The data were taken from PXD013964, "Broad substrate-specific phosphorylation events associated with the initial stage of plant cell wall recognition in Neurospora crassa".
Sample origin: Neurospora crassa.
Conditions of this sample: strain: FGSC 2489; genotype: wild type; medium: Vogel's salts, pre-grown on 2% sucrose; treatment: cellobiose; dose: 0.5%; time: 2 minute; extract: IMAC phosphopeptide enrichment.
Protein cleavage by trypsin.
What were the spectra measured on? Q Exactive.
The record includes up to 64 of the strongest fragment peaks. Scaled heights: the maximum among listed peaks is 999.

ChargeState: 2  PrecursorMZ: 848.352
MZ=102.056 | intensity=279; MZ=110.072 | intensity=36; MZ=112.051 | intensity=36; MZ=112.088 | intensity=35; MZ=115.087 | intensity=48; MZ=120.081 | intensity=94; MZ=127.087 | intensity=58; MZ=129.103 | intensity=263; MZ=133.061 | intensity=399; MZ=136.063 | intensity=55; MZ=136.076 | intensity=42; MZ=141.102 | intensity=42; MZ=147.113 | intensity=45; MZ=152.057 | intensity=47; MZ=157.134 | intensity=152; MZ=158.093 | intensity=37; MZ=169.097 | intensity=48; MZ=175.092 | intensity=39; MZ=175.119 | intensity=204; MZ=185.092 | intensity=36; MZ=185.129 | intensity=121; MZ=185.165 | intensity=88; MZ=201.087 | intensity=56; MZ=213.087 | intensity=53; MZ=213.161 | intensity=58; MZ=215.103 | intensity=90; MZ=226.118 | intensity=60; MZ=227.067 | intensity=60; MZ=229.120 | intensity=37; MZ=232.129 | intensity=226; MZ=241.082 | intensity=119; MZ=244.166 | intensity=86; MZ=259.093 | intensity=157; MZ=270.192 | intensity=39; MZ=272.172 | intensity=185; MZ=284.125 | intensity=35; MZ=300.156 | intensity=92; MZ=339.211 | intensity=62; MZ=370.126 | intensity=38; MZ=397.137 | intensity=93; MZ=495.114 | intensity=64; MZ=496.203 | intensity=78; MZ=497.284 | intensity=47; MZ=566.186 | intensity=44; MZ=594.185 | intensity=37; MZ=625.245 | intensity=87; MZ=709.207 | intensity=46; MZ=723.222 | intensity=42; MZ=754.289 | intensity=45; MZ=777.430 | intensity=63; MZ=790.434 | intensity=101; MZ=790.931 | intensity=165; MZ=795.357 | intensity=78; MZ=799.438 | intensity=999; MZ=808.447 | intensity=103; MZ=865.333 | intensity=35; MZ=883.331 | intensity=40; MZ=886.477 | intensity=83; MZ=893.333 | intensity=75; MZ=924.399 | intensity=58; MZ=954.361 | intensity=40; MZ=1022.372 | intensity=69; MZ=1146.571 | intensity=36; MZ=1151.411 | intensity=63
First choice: AIDPDS(ph)DVEEEALVN 99%
Molecular formula: C67H107N16O33P
Matched intensity: 30%
Cleavages seen: 7 of 14
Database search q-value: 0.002
Peptide ends: one end was not made by the enzyme
Assigned peaks:
102.056,imm. E
133.061,y1
157.134,a2
185.129,b2
215.103,y2-NH3
232.129,y2
300.156,b3
495.114,int(DPDS(ph))
594.185,int(PDS(ph)DV)
723.222,int(PDS(ph)DVE)
795.357,b8-H3PO4
865.333,a8
893.333,b8
924.399,b9-H3PO4
1022.372,b9
1151.411,b10